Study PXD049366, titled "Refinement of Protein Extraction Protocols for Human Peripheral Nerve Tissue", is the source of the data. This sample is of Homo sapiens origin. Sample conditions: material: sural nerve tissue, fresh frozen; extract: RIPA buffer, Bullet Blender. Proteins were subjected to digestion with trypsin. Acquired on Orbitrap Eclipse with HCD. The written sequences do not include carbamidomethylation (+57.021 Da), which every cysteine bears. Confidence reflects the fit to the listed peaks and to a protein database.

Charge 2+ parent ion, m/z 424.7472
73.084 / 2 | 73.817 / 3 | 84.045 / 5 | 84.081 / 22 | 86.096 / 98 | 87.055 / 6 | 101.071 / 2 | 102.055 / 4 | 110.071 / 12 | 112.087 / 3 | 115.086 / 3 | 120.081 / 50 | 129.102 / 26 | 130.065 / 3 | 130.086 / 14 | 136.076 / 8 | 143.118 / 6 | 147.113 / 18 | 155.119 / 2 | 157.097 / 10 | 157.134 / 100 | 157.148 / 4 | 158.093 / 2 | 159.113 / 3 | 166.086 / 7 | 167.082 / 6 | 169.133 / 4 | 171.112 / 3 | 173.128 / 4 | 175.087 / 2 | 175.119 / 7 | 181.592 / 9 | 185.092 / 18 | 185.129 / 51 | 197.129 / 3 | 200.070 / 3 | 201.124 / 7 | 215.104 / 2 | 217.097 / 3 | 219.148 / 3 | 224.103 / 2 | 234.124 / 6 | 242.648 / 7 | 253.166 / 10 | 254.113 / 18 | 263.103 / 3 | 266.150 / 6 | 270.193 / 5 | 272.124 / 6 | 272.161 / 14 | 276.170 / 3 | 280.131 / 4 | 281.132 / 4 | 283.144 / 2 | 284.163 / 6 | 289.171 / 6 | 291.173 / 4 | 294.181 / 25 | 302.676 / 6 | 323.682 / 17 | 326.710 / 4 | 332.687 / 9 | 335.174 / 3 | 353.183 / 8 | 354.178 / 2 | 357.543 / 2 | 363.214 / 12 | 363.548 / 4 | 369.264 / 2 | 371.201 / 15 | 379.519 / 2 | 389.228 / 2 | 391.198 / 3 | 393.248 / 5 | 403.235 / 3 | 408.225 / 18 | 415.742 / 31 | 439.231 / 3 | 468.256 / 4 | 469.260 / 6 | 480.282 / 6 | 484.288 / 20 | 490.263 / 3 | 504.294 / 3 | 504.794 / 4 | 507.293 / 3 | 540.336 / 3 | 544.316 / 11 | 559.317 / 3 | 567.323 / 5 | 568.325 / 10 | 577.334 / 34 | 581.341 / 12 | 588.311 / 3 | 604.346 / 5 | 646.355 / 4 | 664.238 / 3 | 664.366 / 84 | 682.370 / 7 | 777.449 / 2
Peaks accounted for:
- a2, 157.134
- immonium L/I, 86.096
- y6, 664.366
- b2, 185.129
- immonium F, 120.081
- y5, 577.334
- p-H2O^2+, 415.742
- y1-H2O, 129.102
- y2, 294.181
- immonium K-NH3, 84.081
- y1, 147.113
- internal SP, 185.092
- internal SPS-H2O, 254.113
- y6-H2O^2+, 323.682
- y1-NH3, 130.086
- b3, 272.161
- internal SP-CO, 157.097
- y6^2+, 332.687
- internal LS, 201.124
- y4, 480.282
- y5^2+, 289.171
- internal SP-H2O, 167.082
- internal PSV-H2O, 266.150
- internal SPS, 272.124
- internal PSV, 284.163
- y3, 393.248
- y6-H2O, 646.355
- internal LS-CO, 173.128
- y2-H2O, 276.170
- y7^2+, 389.228
- y7, 777.449
Candidate sequences:
1) ALSPSVFK, probability 0.99
Elemental formula: C40H65N9O11
Precursor error: -0.6 ppm
Cleavages seen: 7 of 7
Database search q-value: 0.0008
Protein: Plasma protease C1 inhibitor (SERPING1, P05155)
Protein positions: 373-380